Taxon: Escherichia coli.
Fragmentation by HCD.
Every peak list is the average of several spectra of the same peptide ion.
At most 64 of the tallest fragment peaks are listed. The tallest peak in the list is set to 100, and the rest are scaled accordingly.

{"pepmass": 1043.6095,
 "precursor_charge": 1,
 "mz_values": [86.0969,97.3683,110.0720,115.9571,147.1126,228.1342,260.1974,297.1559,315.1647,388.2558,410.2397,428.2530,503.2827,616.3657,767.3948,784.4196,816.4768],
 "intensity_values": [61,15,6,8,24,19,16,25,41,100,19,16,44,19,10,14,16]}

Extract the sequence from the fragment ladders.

The precursor m/z of 1043.6095 at charge 1+ translates to a neutral mass of 1042.602 Da.

y ladder, starting at 19.018 for water plus a proton, read from the C-terminus:
y1 147.1126: +128.0948 = K
y2 260.1974: +113.0848 = L/I
y? 388.2558: +128.0584 = a gap that may be Q, or A + G (this step gives no order)
y? 503.2827: +115.0269 = D
y? 616.3657: +113.0830 = L/I
y? 816.4768: +200.1111 = a gap that may be L/I + S, or T + V (this step gives no order)
Between the last y ion and the whole peptide (MH+): 227.13 = a gap that may be A + R, or L/I + N, or Q + V (this step gives no order)

From a start of one proton (1.007), the b ions read from the N-terminal end:
b2 228.1342: +227.1269 = a gap that may be A + R, or L/I + N, or Q + V (this step gives no order)
b3 315.1647: +87.0305 = S
b4 428.2530: +113.0883 = L/I
b? 784.4196: +356.1666 = an unassigned stretch
From the last b ion to the whole peptide (MH+, less water): 241.18 = a gap that may be K + L/I (this step gives no order)

These singly charged ions give only part of the sequence: [gap 227.1269]SLLD[gap 128.0584]LK. Read L as L or I.

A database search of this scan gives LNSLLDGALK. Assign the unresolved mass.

The gap of 227.1269 is LN, calculated 227.127.
The gap of 128.0584 is GA, calculated 128.059.
Peptide mass: 1042.602 Da (calculated).

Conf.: firm
Fragment matches: 147.1126 y1; 260.1974 y2; 388.2558 y4; 503.2827 y5; 616.3657 y6; 816.4768 y8; 228.1342 b2; 315.1647 b3; 428.2530 b4; 784.4196 b8; 767.3948 b8-NH3; 86.0969 immonium L/I